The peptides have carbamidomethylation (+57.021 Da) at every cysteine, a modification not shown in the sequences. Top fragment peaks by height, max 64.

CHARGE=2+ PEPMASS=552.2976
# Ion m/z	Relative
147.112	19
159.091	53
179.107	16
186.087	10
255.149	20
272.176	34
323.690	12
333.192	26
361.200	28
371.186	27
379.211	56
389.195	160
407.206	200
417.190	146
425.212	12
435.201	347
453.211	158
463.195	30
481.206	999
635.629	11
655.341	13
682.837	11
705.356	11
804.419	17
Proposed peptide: WLVSAVDWK
Estimated confidence: 0.90
PTMs: none; Calculated mass: 1102.5811 Da; Matched intensity: 7%; Backbone bonds with an ion: 4 of 8; Protein: NadR/Ttd14 AAA domain-containing protein (unc-132, O01619); Location: 322-330
Peaks accounted for:
| m/z | ion |
|---|---|
| 147.112 | y1 |
| 159.091 | Imm-W |
| 272.176 | a2 |
| 333.192 | y2 |
| 705.356 | y6 |
| 804.419 | y7 |

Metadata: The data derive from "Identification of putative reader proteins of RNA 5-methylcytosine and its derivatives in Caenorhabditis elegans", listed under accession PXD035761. The biological source of the sample is Caenorhabditis elegans. RNA pulldown study to find proteins that read 5-methylcytosine (m5C) and its oxidised derivatives (hm5C, hm5Cm, f5C) in C. elegans. Biotinylated RNA baits carrying modified cytosines in single-strand, double-strand and loop contexts were incubated with whole-worm lysates from gravid adults, with beads-only and unmodified-C baits as controls, in biological triplicate. Experimental condition: material: whole worm lysate, RNA bait pulldown; time: gravid adult; medium: NGM plates with E. coli HB101. Proteolysis was carried out with trypsin. Data were collected on Q Exactive. Charge deconvolution was applied to those fragments whose charge was readable.